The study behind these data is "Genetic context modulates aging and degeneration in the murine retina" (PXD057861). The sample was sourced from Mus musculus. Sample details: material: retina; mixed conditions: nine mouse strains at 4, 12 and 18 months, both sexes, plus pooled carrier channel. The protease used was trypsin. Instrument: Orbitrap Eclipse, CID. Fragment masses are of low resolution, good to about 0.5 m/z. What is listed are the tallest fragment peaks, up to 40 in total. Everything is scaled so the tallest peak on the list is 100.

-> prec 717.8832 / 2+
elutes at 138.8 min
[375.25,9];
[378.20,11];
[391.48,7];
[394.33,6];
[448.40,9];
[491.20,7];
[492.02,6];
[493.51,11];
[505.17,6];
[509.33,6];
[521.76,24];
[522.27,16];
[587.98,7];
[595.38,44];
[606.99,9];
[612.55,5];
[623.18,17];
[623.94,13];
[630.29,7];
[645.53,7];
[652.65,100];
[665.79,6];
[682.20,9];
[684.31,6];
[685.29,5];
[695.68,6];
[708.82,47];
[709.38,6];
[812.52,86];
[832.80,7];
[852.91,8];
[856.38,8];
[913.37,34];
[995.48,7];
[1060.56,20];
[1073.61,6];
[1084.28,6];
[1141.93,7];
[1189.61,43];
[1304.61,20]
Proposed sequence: (+304.21)-GFGFVTFENI
Certainty: 99%
Not ruled out: nothing close
Elemental formula: C63[13C]7H100N12[15N]2O18 | Bonds covered: 6 of 9 | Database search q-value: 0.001 | Taxon: Mus musculus | Precursor neutral mass: 1433.752 Da | Order not shown by the fragments: G3-V5, N9-I10
Matched peaks: {"375.25": "y(3)", "491.20": "b(2)-H2O", "505.17": "y(4)-NH3", "509.33": "b(2)", "522.27": "y(4)", "623.18": "y(5)", "708.82": "precursor-H2O²⁺", "812.52": "b(5)", "913.37": "b(6)", "1060.56": "b(7)", "1073.61": "y(9)", "1189.61": "b(8)"}